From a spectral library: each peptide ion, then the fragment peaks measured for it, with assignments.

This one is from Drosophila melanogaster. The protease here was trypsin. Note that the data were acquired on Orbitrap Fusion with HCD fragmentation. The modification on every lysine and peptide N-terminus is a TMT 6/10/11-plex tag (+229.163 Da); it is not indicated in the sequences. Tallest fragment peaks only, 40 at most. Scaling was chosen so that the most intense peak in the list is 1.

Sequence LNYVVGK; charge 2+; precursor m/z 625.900
136.076[0.041] = immonium Y
173.150[0.042]
176.160[0.043]
186.153[0.045]
188.160[0.050]
230.171[1.000] = whole tag
250.119[0.034] = int NY-28
278.114[0.052] = int NY
315.260[0.263] = a1
343.255[0.343] = b1
376.276[0.322] = y1
377.182[0.052] = int NYV
429.303[0.060] = a2
430.287[0.047]
433.298[0.556] = y2
457.298[0.367] = b2
477.324[0.192]
531.335[0.065]
532.367[0.539] = y3
592.367[0.255] = a3
617.386[0.168] = parent-17^2
620.362[0.442] = b3
631.435[0.295] = y4
632.383[0.050]
640.388[0.131]
660.378[0.342]
691.436[0.110] = a4
719.431[0.464] = b4
773.463[0.106]
794.499[0.178] = y5
818.500[0.255] = b5
875.522[0.065] = b6
893.533[0.052]
902.506[0.061]
908.543[0.324] = y6
1021.628[0.117]
1078.647[0.037]
1092.665[0.173]
1093.664[0.369]
1095.672[0.417]
Conf.: 0.99

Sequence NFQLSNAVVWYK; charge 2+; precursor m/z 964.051
159.092[0.102] = immonium W
176.160[0.055]
186.153[0.060]
188.160[0.070]
230.170[1.000] = whole tag
248.181[0.088]
273.119[0.056] = int SNA
316.218[0.130] = a1
344.213[0.495] = b1
376.276[0.635] = y1
463.287[0.241] = a2
491.281[0.372] = b2
502.772[0.123]
508.308[0.096]
539.339[0.550] = y2
591.345[0.200] = a3
618.377[0.076]
619.340[0.766] = b3
704.429[0.125] = a4
725.419[0.730] = y3
732.424[0.320] = b4
819.456[0.205] = b5
824.487[0.394] = y4
882.106[0.065]
905.505[0.062] = a6
923.556[0.123] = y5
933.499[0.392] = b6
955.534[0.079] = parent-17^2
976.541[0.089] = a7
987.510[0.055] = b7-17
994.592[0.101] = y6
1004.536[0.584] = b7
1075.611[0.061] = a8
1086.578[0.088] = b8-17
1103.605[0.456] = b8
1108.636[0.064] = y7
1185.647[0.067] = b9-17
1195.668[0.126] = y8
1202.673[0.282] = b9
1308.751[0.056] = y9
Conf.: 0.99

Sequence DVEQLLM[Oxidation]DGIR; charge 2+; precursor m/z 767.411
120.081[0.080]
136.076[0.181]
158.092[0.060] = y1-17
175.119[0.285] = y1
176.160[0.055]
188.160[0.057]
230.170[0.668] = whole tag
248.181[0.194]
273.212[0.073]
331.218[0.063]
345.197[0.247] = b1
345.224[0.552] = y3
376.275[0.275]
416.271[0.070] = a2
430.286[0.061]
433.297[0.080]
444.265[0.092] = b2
460.224[0.126]
546.381[0.092]
559.303[0.049]
567.345[0.089]
573.308[0.150] = b3
643.889[0.080]
672.386[0.066]
700.372[0.057]
700.874[0.091]
701.367[0.248] = b4
735.411[0.597] = parent-64^2
735.913[1.000] = parent-64^2 iso1
749.439[0.086]
760.400[0.049]
786.455[0.061] = a5
787.403[0.116]
814.451[0.261] = b5
863.521[0.055]
890.461[0.058]
927.535[0.097] = b6
1125.606[0.114] = b8-64
1312.690[0.151]
1377.777[0.058]
Conf.: 0.99

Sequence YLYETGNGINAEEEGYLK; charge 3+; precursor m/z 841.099
136.076[0.198] = immonium Y
158.093[0.061] = int NA-28
172.072[0.071] = int GN
175.119[0.080]
186.087[0.127] = int NA
201.087[0.067] = int AE
229.093[0.062] = int GNG
230.170[0.685] = whole tag
241.082[0.150] = int EE-18
248.181[0.130]
259.092[0.099] = int EE
297.156[0.090]
298.103[0.068]
315.130[0.081] = int NAE
365.238[0.072] = a1
376.276[1.000] = y1
393.234[0.302] = b1
398.203[0.074]
489.360[0.765] = y2
506.318[0.422] = b2
555.277[0.075]
564.282[0.311]
652.423[0.247] = y3
669.381[0.411] = b3
709.445[0.639] = y4
713.364[0.077]
713.866[0.095]
770.429[0.091] = a4
798.424[0.623] = b4
820.477[0.070] = y5-18
838.488[0.284] = y5
899.472[0.250] = b5
956.493[0.180] = b6
967.531[0.210] = y6
1042.541[0.066] = a7
1070.536[0.217] = b7
1096.573[0.126] = y7
1127.557[0.515] = b8
1240.642[0.111] = b9
1281.652[0.077] = y9
Conf.: 0.99